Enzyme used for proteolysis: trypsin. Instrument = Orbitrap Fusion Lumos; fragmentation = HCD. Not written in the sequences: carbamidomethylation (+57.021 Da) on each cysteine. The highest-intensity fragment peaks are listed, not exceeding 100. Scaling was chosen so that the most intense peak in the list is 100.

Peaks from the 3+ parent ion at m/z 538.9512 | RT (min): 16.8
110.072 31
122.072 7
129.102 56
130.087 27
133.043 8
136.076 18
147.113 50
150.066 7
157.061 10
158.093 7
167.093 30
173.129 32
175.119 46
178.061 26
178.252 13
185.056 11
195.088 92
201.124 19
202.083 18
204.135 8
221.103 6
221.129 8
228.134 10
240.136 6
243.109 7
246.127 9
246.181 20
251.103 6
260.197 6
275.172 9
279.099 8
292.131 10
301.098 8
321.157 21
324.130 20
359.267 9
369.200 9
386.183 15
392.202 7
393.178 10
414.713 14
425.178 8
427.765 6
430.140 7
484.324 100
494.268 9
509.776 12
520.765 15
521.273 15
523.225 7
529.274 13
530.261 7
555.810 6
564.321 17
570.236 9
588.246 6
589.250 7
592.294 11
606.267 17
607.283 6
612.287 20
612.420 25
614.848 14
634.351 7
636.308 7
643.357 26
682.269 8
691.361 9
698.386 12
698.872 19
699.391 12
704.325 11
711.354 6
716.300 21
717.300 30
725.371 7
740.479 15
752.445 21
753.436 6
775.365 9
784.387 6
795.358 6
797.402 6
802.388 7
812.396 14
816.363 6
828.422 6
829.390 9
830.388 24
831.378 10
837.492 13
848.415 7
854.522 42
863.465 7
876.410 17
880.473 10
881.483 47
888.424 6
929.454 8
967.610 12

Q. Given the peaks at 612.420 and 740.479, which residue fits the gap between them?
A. The distance between the peaks is 128.059, which fits the residue mass of glutamine (Q), 128.059.

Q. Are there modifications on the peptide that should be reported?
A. No, none to report.

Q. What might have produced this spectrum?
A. SNQGTCINQKPIVR (prob. 99%)

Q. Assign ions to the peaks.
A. 484.324: y4 | 175.119: y1 | 854.522: y7 | 643.357: y11^2+ | 612.420: y5 | 698.872: y12-NH3^2+ | 202.083: b2 | 564.321: y9^2+ | 740.479: y6 | 614.848: y10^2+ | 837.492: y7-NH3 | 967.610: y8 | 698.386: y12-H2O^2+ | 185.056: b2-NH3 | 133.043: imm C(cam) | 634.351: y11-H2O^2+ | 158.093: y1-NH3 | 427.765: y7^2+ | 555.810: y9-NH3^2+
Probably mixed in: GHETYQIVK (2+), giving 147.113: y1 | 195.088: b2 | 246.181: y2 | 324.130: b3 | 359.267: y3 | 425.178: b4 | 588.246: b5 | 716.300: b6 | 829.390: b7 | 880.473: y7